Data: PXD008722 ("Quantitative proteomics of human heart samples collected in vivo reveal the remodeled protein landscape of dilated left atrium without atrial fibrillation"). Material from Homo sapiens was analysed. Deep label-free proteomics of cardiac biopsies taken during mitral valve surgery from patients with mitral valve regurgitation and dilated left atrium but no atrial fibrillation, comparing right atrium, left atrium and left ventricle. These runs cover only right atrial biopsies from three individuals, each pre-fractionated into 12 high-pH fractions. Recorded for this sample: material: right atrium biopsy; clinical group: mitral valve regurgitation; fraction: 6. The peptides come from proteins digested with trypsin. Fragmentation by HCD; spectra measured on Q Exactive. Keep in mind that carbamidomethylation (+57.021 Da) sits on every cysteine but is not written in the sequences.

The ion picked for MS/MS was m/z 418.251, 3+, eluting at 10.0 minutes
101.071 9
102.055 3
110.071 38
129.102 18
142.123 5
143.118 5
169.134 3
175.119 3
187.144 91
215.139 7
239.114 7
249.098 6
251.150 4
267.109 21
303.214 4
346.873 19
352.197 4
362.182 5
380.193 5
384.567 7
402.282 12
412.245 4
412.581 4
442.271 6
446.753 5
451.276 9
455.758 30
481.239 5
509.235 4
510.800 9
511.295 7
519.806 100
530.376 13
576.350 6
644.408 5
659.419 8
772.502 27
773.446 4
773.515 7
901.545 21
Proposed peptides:
1) TIHELEKVRK | high, 99%
PTMs: none | Theoretical neutral mass: 1251.7299 Da | Explained intensity: 86% | Bond coverage: 8 of 9 | Precursor neutral mass: 1251.731 Da | Order not fixed by the main ion series: R9-K10
Fragment assignments:
102.055 → immonium E
110.071 → immonium H
129.102 → y1-H2O
187.144 → a2
215.139 → b2
239.114 → HE-CO internal
249.098 → HE-H2O internal
251.150 → IH internal
267.109 → HE internal
303.214 → y2
346.873 → y8^3+
352.197 → b3
362.182 → IHE-H2O internal
380.193 → IHE internal
384.567 → y9^3+
402.282 → y3
412.245 → p-H2O^3+
412.581 → p-H2O^3+ isotope
442.271 → y7-H2O^2+
451.276 → y7^2+
481.239 → b4
509.235 → HELE internal
510.800 → y8-H2O^2+
511.295 → y8-NH3^2+
519.806 → y8^2+
530.376 → y4
576.350 → y9^2+
659.419 → y5
772.502 → y6
901.545 → y7